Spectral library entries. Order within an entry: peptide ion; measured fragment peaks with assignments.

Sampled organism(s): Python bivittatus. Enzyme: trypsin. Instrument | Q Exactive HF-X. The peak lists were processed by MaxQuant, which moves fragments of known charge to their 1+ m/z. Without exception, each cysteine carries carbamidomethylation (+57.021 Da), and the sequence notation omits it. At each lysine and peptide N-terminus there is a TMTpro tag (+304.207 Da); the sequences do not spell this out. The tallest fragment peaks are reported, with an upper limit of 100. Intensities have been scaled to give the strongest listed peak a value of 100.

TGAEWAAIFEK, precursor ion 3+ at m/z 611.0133
663.363 ... 100% <b4>, 159.092 ... 74% <W immonium>, 849.442 ... 57% <b5>,
727.431 ... 57% <y3>, 451.320 ... 51% <y1>, 920.479 ... 48% <b6>,
991.517 ... 43% <b7>, 580.363 ... 39% <y2>, 120.081 ... 24% <F immonium>,
791.422 ... 21%, 534.321 ... 12% <b3>, 840.516 ... 12% <y4>,
187.087 ... 10%, 305.215 ... 8% <tag ion>, 803.422 ... 8%,
562.351 ... 7% <y2-18>, 110.072 ... 7%, 366.696 ... 7%,
230.170 ... 6%, 911.554 ... 5% <y5>, 732.385 ... 5%,
233.165 ... 5% <internal IF-28>, 249.124 ... 4% <internal FE-28>, 411.227 ... 4%,
323.226 ... 4%, 388.288 ... 4%, 277.118 ... 4% <internal FE>,
821.449 ... 4% <a5>, 157.134 ... 4% <internal AI-28>, 175.119 ... 4%,
406.262 ... 3% <b1>, 136.076 ... 3%, 463.284 ... 3% <b2>,
233.180 ... 3%, 416.220 ... 3%, 720.386 ... 3%,
496.262 ... 3%, 332.185 ... 3%, 298.119 ... 3%,
662.363 ... 3%, 364.219 ... 2% <y3^2>, 522.305 ... 2%,
212.103 ... 2%, 552.369 ... 2%, 635.367 ... 2% <a4>,
497.226 ... 2%, 258.124 ... 2% <internal WA>, 446.756 ... 2%,
1104.600 ... 2% <b8>, 709.422 ... 2% <y3-18>, 232.177 ... 2%,
506.326 ... 2% <a3>, 450.318 ... 2%, 300.476 ... 2%,
434.257 ... 2%, 892.493 ... 2%, 185.128 ... 2% <internal AI>,
963.524 ... 2% <a7>, 691.409 ... 1%, 763.425 ... 1%,
329.161 ... 1% <internal WAA>, 726.426 ... 1%, 508.341 ... 1%,
621.372 ... 1%, 199.072 ... 1%, 461.304 ... 1%,
261.160 ... 1% <internal IF>, 230.128 ... 1% <internal WA-28>, 375.235 ... 1%,
681.412 ... 1%, 990.519 ... 1%, 173.150 ... 1%,
288.203 ... 1%, 832.432 ... 1%, 418.299 ... 1%,
694.447 ... 1%
Confidence: very strong, 99%

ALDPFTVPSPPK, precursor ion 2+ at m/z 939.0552
645.426 ... 100% <y3>, 604.363 ... 95% <b3>, 829.511 ... 57% <y5>,
451.320 ... 48% <y1>, 323.225 ... 28%, 376.252 ... 23% <b1>,
230.170 ... 21%, 305.215 ... 20% <tag ion>, 548.374 ... 17% <y2>,
1030.589 ... 15% <b7-18>, 1273.749 ... 14% <y9>, 489.336 ... 14% <b2>,
949.533 ... 14% <b6>, 931.523 ... 13% <b6-18>, 110.072 ... 13%,
1048.601 ... 12% <b7>, 233.180 ... 9%, 388.289 ... 9%,
848.483 ... 8% <b5>, 120.081 ... 8% <F immonium>, 732.459 ... 8% <y4>,
1746.048 ... 7%, 552.368 ... 7%, 928.580 ... 6% <y6>,
136.076 ... 6%, 1720.974 ... 6%, 175.119 ... 6%,
999.532 ... 5%, 663.401 ... 5%, 912.501 ... 5%,
1715.958 ... 5%, 680.427 ... 5%, 136.071 ... 5%,
159.092 ... 5%, 1614.005 ... 5%, 905.502 ... 4%,
328.165 ... 4% <internal PFT-18>, 1020.604 ... 4% <a7>, 226.119 ... 4%,
348.257 ... 4% <a1>, 232.177 ... 4%, 1500.920 ... 4%,
1004.575 ... 4%, 742.442 ... 4%, 1586.013 ... 4%,
811.502 ... 3% <y5-18>, 620.393 ... 3%, 1232.685 ... 3% <b9>,
346.176 ... 3% <internal PFT>, 185.092 ... 3% <internal PS>, 996.477 ... 3%,
418.299 ... 3%, 783.458 ... 3%, 244.093 ... 3%,
603.358 ... 3%, 849.443 ... 2%, 173.150 ... 2%,
115.087 ... 2%, 212.103 ... 2%, 179.170 ... 2%,
423.182 ... 2%, 1118.626 ... 2%, 450.317 ... 2%,
406.262 ... 2%, 427.234 ... 2%, 461.342 ... 2% <a2>,
644.421 ... 2%, 183.149 ... 2%, 674.392 ... 2%,
534.357 ... 2%, 138.055 ... 2%, 167.081 ... 2% <internal PS-18>,
580.363 ... 2%, 1112.608 ... 2%, 627.416 ... 2% <y3-18>,
820.489 ... 2% <a5>, 466.265 ... 2%, 213.087 ... 2% <internal DP>,
651.401 ... 2%, 157.097 ... 2% <internal PS-28>, 216.098 ... 2%,
404.283 ... 2%, 288.203 ... 2%, 701.415 ... 2% <b4>,
116.071 ... 2%, 227.103 ... 2%, 748.416 ... 2%,
519.346 ... 2%, 245.129 ... 2% <internal PF>, 981.528 ... 2%,
195.076 ... 2%, 533.327 ... 2%, 201.123 ... 2% <internal TV>,
562.352 ... 1%, 169.134 ... 1%, 199.072 ... 1%,
1255.736 ... 1% <y9-18>, 567.273 ... 1%, 187.144 ... 1%,
310.140 ... 1%
Confidence: very strong, 99%

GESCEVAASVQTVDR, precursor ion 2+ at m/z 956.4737
1911.937 ... 100% <p>, 1755.817 ... 43%, 1750.801 ... 20%,
175.119 ... 18% <y1>, 1737.807 ... 7%, 966.452 ... 6% <b6>,
1037.489 ... 6% <b7>, 867.383 ... 5% <b5>, 1421.671 ... 5% <y13>,
1893.923 ... 5%, 491.279 ... 4% <b2>, 1045.563 ... 4% <y10>,
230.170 ... 4%, 1782.809 ... 4%, 1108.526 ... 4% <b8>,
946.495 ... 3% <y9>, 1733.782 ... 3%, 875.458 ... 3% <y8>,
1581.704 ... 3%, 1682.777 ... 3%, 362.236 ... 2% <b1>,
804.421 ... 2% <y7>, 1867.913 ... 2%, 1195.558 ... 2% <b9>,
1174.606 ... 2% <y11>, 578.310 ... 2% <b3>, 1177.547 ... 2% <b9-18>,
618.320 ... 2% <y5>, 1607.732 ... 2%, 1276.615 ... 2% <b10-18>,
1334.635 ... 2% <y12>, 1679.765 ... 1%, 738.341 ... 1% <b4>,
305.214 ... 1% <tag ion>, 273.119 ... 1% <y2-17>, 233.180 ... 1%,
1577.691 ... 1%, 490.261 ... 1% <y4>, 463.283 ... 1% <a2>,
839.389 ... 1% <a5>, 290.146 ... 1% <y2>, 158.092 ... 1% <y1-17>,
938.458 ... 1% <a6>, 1550.709 ... 1% <y14>, 717.389 ... 1% <y6>
Confidence: very strong, 99%

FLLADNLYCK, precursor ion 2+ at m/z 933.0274
1708.927 ... 100%, 1865.049 ... 99% <p>, 452.283 ... 77% <b1>,
565.367 ... 64% <b2>, 1703.909 ... 56%, 611.350 ... 51% <y2>,
678.451 ... 51% <b3>, 864.515 ... 47% <b5>, 451.320 ... 45% <y1>,
774.414 ... 42% <y3>, 230.170 ... 42%, 305.214 ... 39% <tag ion>,
978.557 ... 38% <b6>, 1001.541 ... 37% <y5>, 1091.642 ... 32% <b7>,
1187.604 ... 27% <y7>, 424.288 ... 23% <a1>, 749.488 ... 23% <b4>,
1116.568 ... 21% <y6>, 233.180 ... 20%, 1300.689 ... 19% <y8>,
1254.707 ... 16% <b8>, 388.288 ... 15%, 887.498 ... 14% <y4>,
1847.027 ... 13%, 232.177 ... 10%, 1063.646 ... 9% <a7>,
537.373 ... 9% <a2>, 1413.771 ... 9% <y9>, 323.225 ... 9%,
650.456 ... 9% <a3>, 1687.890 ... 8%, 1635.887 ... 7%,
1690.900 ... 7%, 110.072 ... 6%, 1560.839 ... 6%,
1692.912 ... 6%, 1405.707 ... 6%, 120.081 ... 5% <F immonium>,
227.103 ... 5%, 779.457 ... 5%, 1226.712 ... 5% <a8>,
179.170 ... 4%, 1685.898 ... 4%, 984.513 ... 4% <y5-17>,
175.119 ... 4%, 136.076 ... 4% <Y immonium>, 950.563 ... 4% <a6>,
746.411 ... 4%, 646.407 ... 4%, 1479.760 ... 4%,
173.150 ... 4%, 1632.872 ... 4%, 1032.480 ... 4%,
1370.732 ... 4%, 1026.466 ... 4%, 915.469 ... 3%,
1432.750 ... 3%, 846.421 ... 3%, 248.193 ... 3%,
1257.643 ... 3%, 1386.739 ... 3%, 1543.780 ... 3%,
902.503 ... 3%, 1048.545 ... 3%, 176.160 ... 3%,
580.362 ... 3%, 1169.577 ... 3%, 183.149 ... 3%,
561.331 ... 3%, 343.161 ... 3% <internal DNL>, 178.166 ... 3%,
414.198 ... 3% <internal LADN>, 418.298 ... 2%, 199.108 ... 2%,
894.486 ... 2%, 784.398 ... 2%, 420.241 ... 2%,
651.378 ... 2%, 211.144 ... 2%, 766.513 ... 2%,
845.478 ... 2%, 552.367 ... 2%, 451.280 ... 2%,
632.368 ... 2%, 967.488 ... 2%, 2791.482 ... 2%,
887.401 ... 2%, 579.831 ... 2%, 1415.732 ... 2%,
841.403 ... 2%, 340.186 ... 2%, 304.230 ... 2%,
961.449 ... 2%, 301.115 ... 2% <internal ADN>, 617.290 ... 2%,
499.288 ... 2%, 619.294 ... 2%, 307.143 ... 2%,
228.135 ... 1% <internal NL>
Confidence: very strong, 99%

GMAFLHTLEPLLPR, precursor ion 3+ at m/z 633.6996
110.072 ... 100% <H immonium>, 711.382 ... 82% <b4>, 595.393 ... 73% <y5>,
938.567 ... 68% <y8>, 824.466 ... 66% <b5>, 837.519 ... 42% <y7>,
564.314 ... 41% <b3>, 1075.626 ... 33% <y9>, 1057.614 ... 30% <y9-18>,
120.081 ... 25% <F immonium>, 724.435 ... 20% <y6>, 1044.562 ... 19% <b7-18>,
961.524 ... 18% <b6>, 255.145 ... 17% <y2-17>, 1881.073 ... 16%,
1062.572 ... 15% <b7>, 683.387 ... 15% <a4>, 272.172 ... 14% <y2>,
493.276 ... 12% <b2>, 796.471 ... 9% <a5>, 1129.652 ... 9%,
1724.949 ... 8%, 239.114 ... 8% <internal HT>, 1304.698 ... 7% <b9>,
1188.711 ... 6% <y10>, 1170.699 ... 6% <y10-18>, 948.551 ... 6%,
175.119 ... 6% <y1>, 211.144 ... 6% <internal PL>, 1286.688 ... 6% <b9-18>,
1018.544 ... 5%, 933.530 ... 5% <a6>, 920.555 ... 5% <y8-18>,
1016.567 ... 5%, 1157.647 ... 5% <b8-18>, 706.424 ... 4% <y6-18>,
251.150 ... 4% <internal LH>, 451.320 ... 4%, 894.539 ... 4%,
1743.966 ... 4%, 324.228 ... 4% <internal PLL>, 362.236 ... 4% <b1>,
193.108 ... 4%, 385.255 ... 3% <y3>, 221.103 ... 3% <internal HT-18>,
1335.777 ... 3% <y11>, 1034.577 ... 3% <a7>, 816.516 ... 3%,
536.319 ... 3% <a3>, 183.149 ... 3% <internal PL-28>, 418.299 ... 3%,
1899.085 ... 3% <p>, 230.170 ... 3%, 187.144 ... 3% <internal TL-28>,
368.230 ... 3% <y3-17>, 195.088 ... 3%, 1175.657 ... 3% <b8>,
578.365 ... 2% <y5-17>, 481.241 ... 2% <internal HTLE>, 508.342 ... 2%,
710.377 ... 2%, 215.139 ... 2% <internal TL>, 498.340 ... 2% <y4>,
212.140 ... 2%, 334.187 ... 2% <internal LHT-18>, 1149.579 ... 2%,
703.431 ... 2%, 520.349 ... 2%, 352.198 ... 2% <internal LHT>,
465.282 ... 2% <a2>, 804.459 ... 2%, 290.162 ... 2%,
463.230 ... 2%, 140.082 ... 2%, 1406.815 ... 2% <y12>,
1468.830 ... 2%, 166.061 ... 2%, 112.087 ... 2% <R-17 immonium>,
806.409 ... 2%, 305.215 ... 2% <tag ion>, 223.155 ... 2% <internal LH-28>,
115.087 ... 2%, 340.187 ... 1% <internal LEP>, 564.404 ... 1%,
356.195 ... 1%, 211.119 ... 1% <internal HT-28>, 554.318 ... 1%,
1496.830 ... 1% <b11-18>, 158.093 ... 1% <y1-17>, 306.193 ... 1%,
1130.568 ... 1%, 889.443 ... 1%, 823.464 ... 1%,
692.375 ... 1% <b10-18^2>, 453.271 ... 1% <internal LEPL>, 778.413 ... 1%,
915.580 ... 1%, 425.276 ... 1%, 786.451 ... 1%,
667.402 ... 1%
Confidence: very strong, 99%